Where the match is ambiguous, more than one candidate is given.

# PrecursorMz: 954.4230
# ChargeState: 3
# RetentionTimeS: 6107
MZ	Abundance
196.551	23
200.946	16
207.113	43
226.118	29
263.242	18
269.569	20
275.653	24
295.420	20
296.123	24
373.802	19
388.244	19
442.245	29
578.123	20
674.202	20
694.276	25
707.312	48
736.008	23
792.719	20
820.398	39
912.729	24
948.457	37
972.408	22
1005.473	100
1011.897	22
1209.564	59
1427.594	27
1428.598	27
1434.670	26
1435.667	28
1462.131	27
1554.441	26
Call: AYPTDPHQESDWPQGFGQLSQEGMR (fairly high)
Formula: C124H177N35O42S
Calculated mass: 2860.2511 Da
Backbone bonds with an ion: 6 of 24
Species: Sparus aurata
Precursor neutral mass: 2860.247 Da
Order not shown by the fragments: A1-W12, P13-Q14, G15-F16, S20-R25
Ions assigned: 707.312 (y6+), 820.398 (y7+), 948.457 (y8+), 1005.473 (y9+), 1209.564 (y11+), 1434.670 (y13+), 1427.594 (b12+), 207.113 (a2+), 226.118 (internal-PQ), 694.276 (internal-PHQESD), 1428.598 (b12+ isotope), 1435.667 (y13+ isotope)

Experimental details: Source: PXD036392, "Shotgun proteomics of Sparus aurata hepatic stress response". Biological source: Sparus aurata. Sample conditions: material: liver; trial: overcrowding; time: 54 days. The proteins had been digested by trypsin. Mass spectrometer used: Q Exactive.